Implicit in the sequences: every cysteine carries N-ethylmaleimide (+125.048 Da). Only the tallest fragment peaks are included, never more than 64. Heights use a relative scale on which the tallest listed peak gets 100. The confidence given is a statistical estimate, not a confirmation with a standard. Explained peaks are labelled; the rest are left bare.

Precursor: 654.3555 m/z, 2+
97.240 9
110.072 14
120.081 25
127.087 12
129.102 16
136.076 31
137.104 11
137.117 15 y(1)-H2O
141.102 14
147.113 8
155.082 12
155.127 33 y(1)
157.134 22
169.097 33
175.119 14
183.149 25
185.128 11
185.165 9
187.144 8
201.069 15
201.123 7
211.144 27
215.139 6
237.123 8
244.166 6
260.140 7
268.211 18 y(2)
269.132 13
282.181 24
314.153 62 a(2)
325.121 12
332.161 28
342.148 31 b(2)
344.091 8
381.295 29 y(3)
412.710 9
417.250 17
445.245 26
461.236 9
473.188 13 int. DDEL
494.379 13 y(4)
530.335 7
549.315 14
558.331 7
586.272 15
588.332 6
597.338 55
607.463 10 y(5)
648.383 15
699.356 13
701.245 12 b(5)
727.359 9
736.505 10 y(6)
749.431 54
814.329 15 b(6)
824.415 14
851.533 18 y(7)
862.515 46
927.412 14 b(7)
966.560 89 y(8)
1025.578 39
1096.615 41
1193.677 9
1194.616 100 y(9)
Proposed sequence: ICDDELILIK[+8.0142], high
Modifications: a heavy SILAC label on K10
Error: +2.3 ppm
Bonds covered: 9 of 9
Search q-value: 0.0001
Protein match: T-complex protein 1 subunit alpha (CCT1, P12613)
Location: 359-368
Species: Drosophila melanogaster
Precursor neutral mass: 1306.696 Da
Residues the ladder does not order: none

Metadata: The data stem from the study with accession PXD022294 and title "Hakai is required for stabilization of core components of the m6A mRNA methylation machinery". The sample comes from Drosophila melanogaster. The sample: strain: S2R+; material: cells; silac mix: Hakai knockdown (heavy) vs lacZ control knockdown (light), forward. Enzymatic digestion was performed using trypsin. Acquisition details: instrument Q Exactive Plus, fragmentation HCD.